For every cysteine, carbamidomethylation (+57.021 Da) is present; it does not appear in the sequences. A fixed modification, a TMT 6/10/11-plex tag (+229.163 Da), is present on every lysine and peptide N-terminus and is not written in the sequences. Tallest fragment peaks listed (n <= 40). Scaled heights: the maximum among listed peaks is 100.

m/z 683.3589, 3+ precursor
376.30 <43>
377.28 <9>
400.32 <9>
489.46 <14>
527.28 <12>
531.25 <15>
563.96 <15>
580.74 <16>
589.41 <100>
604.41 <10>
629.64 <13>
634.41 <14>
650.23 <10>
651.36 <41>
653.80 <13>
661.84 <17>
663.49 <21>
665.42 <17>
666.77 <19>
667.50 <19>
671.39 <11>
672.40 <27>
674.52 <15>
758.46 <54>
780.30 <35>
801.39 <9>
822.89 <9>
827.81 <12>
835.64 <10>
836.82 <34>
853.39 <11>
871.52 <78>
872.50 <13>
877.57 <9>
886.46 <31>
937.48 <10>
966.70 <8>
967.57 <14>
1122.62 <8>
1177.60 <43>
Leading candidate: ADVNEIPLNSDPEIHR
Posterior probability: 90%
Chemical formula: C85[13C]4H143N24[15N]O30 | Precursor mass error: +0.6 ppm | Explained intensity: 43% | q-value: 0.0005 | Species: Homo sapiens | Measured neutral mass: 2047.055 Da | Order not fixed by the main ion series: A1-E5, P7-L8, S10-D11, P12-H15
Peak annotations: 589.41 y10^2, 634.41 y5-17, 651.36 y5, 758.46 b5, 853.39 y7, 871.52 b6, 872.50 b6 iso1, 937.48 b15^2, 967.57 y8, 1177.60 y10

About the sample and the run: In terms of species, the sample is from Homo sapiens. Conditions of this sample: run type: fraction series; strain: Jurkat; material: cells; health: T-cell acute lymphoblastic leukemia cell line; time: 4 hours; tmt channels: vehicle (DMSO) x3, ALV1 1 µM, ALV2 1 µM; fraction: 8. Peptides were generated by digestion with trypsin. MS instrument: Orbitrap Fusion Lumos | fragmentation: CID. The fragment scans are low resolution (about ±0.5 m/z).